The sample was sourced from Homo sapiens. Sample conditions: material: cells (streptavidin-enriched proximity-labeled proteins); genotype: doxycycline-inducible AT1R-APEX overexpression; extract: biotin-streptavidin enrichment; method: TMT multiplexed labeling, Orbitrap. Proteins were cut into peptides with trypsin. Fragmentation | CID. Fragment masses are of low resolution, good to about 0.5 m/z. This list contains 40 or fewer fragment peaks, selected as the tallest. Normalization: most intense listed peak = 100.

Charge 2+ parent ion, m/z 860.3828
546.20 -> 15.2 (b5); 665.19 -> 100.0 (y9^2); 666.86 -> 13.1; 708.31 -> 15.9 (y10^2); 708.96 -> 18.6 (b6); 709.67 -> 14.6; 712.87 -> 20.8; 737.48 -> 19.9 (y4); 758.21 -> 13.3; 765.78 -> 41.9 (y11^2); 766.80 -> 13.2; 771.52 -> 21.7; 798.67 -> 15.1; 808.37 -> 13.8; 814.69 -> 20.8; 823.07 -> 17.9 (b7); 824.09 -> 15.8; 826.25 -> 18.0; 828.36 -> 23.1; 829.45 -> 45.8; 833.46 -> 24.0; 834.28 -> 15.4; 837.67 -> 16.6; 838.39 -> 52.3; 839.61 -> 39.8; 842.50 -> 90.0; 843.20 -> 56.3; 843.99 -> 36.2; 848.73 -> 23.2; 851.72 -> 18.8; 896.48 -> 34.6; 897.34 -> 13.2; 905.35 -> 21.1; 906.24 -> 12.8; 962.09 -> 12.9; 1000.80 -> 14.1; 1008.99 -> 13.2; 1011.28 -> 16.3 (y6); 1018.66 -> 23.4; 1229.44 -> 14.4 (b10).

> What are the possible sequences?
[Acetyl]-M[Oxidation]DSPGYNC[Carbamidomethyl]FVDK[TMT6plex] - firm, 99%

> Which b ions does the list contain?
b5, b6, b7 and b10.